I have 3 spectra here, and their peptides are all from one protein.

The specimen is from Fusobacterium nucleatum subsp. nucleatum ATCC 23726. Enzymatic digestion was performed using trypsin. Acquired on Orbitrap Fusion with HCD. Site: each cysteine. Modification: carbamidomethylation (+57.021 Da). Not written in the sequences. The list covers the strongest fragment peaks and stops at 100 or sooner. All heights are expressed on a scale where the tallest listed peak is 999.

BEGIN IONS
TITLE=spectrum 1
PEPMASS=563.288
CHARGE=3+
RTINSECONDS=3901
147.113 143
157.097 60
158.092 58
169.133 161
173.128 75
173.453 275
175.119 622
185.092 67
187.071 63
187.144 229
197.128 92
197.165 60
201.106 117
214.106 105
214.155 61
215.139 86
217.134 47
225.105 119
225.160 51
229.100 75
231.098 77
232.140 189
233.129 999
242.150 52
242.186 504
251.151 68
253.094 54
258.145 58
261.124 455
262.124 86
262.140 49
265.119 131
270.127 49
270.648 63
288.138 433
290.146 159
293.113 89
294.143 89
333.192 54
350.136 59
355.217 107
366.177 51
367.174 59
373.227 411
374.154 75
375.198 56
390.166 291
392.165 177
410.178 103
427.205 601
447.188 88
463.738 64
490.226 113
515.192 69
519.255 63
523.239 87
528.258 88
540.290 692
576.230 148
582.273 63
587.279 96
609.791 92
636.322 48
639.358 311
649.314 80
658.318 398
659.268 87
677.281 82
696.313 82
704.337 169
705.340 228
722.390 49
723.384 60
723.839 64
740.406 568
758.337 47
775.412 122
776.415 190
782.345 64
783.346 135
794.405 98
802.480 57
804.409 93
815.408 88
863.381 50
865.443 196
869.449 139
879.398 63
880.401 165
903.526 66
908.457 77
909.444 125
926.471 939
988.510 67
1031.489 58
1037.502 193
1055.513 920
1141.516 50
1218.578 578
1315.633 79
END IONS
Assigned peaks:
158.092: y1-NH3+
175.119: y1+
187.071: internal-EG
201.106: internal-MP-CO
214.106: y3++
225.160: b2-NH3+
229.100: internal-MP
231.098: internal-ET
233.129: internal-PY-CO
242.186: b2+
251.151: internal-IH
253.094: internal-HD
261.124: internal-PY
265.119: internal-YE-CO
270.648: y4++
290.146: y2+
293.113: internal-YE
350.136: internal-YEG
355.217: b3-H2O+
366.177: internal-IHD
373.227: b3+
390.166: internal-PYE
392.165: internal-MPY
410.178: y3-NH3+
427.205: y3+
447.188: internal-PYEG
463.738: y8++
519.255: y9-H2O++
528.258: y9++
540.290: y4+
576.230: internal-PYEGE
609.791: y10++
639.358: y5+
649.314: y11-H2O++
658.318: y11++
677.281: internal-PYEGET
722.390: y6-H2O+
723.384: y6-NH3+
723.839: y12++
740.406: y6+
869.449: y7+
908.457: y8-H2O+
909.444: y8-NH3+
926.471: y8+
1031.489: b9-H2O+
1037.502: y9-H2O+
1055.513: y9+
1218.578: y10+
1315.633: y11+
Candidate: LKMPYEGETVIHDR
Conf.: 99%
Next best: -

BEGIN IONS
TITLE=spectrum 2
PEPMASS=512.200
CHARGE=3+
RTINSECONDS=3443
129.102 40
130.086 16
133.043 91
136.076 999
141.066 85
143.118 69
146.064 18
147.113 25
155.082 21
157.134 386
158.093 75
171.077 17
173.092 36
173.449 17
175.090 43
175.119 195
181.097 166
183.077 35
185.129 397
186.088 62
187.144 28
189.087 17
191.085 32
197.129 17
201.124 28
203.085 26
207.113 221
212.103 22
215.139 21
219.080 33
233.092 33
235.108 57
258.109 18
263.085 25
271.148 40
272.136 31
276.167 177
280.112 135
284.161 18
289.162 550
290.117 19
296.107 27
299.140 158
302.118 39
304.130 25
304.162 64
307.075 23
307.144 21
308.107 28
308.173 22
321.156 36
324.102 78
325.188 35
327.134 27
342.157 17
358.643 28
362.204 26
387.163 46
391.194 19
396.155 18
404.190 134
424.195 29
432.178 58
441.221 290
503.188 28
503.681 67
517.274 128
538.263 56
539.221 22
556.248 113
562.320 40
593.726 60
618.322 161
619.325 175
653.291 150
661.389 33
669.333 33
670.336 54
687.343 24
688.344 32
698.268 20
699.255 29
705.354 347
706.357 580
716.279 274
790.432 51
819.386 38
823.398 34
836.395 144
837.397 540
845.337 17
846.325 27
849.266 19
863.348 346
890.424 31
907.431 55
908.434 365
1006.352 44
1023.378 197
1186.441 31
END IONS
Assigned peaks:
133.043: imm C(cam)
136.076: imm Y
158.093: a3+
175.119: y1+
186.088: b3+
304.162: y2+
358.643: y5++
424.195: y3-NH3+
432.178: y6++
441.221: y3+
503.188: y7-H2O++
503.681: y7-NH3++
539.221: y4-NH3+
556.248: y4+
593.726: y8++
698.268: y5-H2O+
699.255: y5-NH3+
716.279: y5+
845.337: y6-H2O+
846.325: y6-NH3+
863.348: y6+
1006.352: y7-NH3+
1023.378: y7+
1186.441: y8+
Candidate: GGAYYCFCDHER
Conf.: 99%
Next best: -
Another precursor seems to contribute: IAMSTLDGGR (2+), giving b2+ 185.129, y3+ 289.162, y4+ 404.190, y5+ 517.274, y6+ 618.322, y7+ 705.354, y8+ 836.395, y9+ 907.431

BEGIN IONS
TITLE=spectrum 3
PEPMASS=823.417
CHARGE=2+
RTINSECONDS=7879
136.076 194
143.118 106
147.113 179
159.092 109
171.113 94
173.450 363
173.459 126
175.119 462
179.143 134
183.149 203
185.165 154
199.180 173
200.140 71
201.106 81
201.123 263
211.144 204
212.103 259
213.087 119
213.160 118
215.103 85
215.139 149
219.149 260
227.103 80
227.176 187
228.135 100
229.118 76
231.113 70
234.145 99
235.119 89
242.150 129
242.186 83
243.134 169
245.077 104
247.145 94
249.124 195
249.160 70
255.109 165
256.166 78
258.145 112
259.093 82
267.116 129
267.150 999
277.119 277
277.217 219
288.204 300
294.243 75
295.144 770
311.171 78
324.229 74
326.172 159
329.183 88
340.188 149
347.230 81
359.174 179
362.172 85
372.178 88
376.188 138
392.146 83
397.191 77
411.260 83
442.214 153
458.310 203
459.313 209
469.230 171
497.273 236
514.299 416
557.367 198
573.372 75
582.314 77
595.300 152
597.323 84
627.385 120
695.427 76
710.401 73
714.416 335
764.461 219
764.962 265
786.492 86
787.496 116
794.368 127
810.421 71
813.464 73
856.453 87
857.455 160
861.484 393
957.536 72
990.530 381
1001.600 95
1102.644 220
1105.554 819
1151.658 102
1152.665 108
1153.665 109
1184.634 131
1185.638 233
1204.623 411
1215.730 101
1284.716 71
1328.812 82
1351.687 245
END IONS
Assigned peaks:
175.119: y1+
267.150: a2+
288.204: y2+
295.144: b2+
340.188: internal-LPE
362.172: internal-FVD
392.146: internal-DEF
442.214: b3+
497.273: y4-NH3+
514.299: y4+
627.385: y5+
714.416: y6+
861.484: y7+
990.530: y8+
1105.554: y9+
1204.623: y10+
1351.687: y11+
Candidate: FFFVDEFSLPELR
Conf.: 99%
Next best: -

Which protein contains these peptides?
Glutamate--tRNA ligase (gltX, Q8RDZ8).

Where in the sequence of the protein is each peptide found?
GGAYYCFCDHER (107-118), LKMPYEGETVIHDR (161-174), FFFVDEFSLPELR (389-401).

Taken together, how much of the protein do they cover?
The covered part amounts to 39 of 510 residues (8%).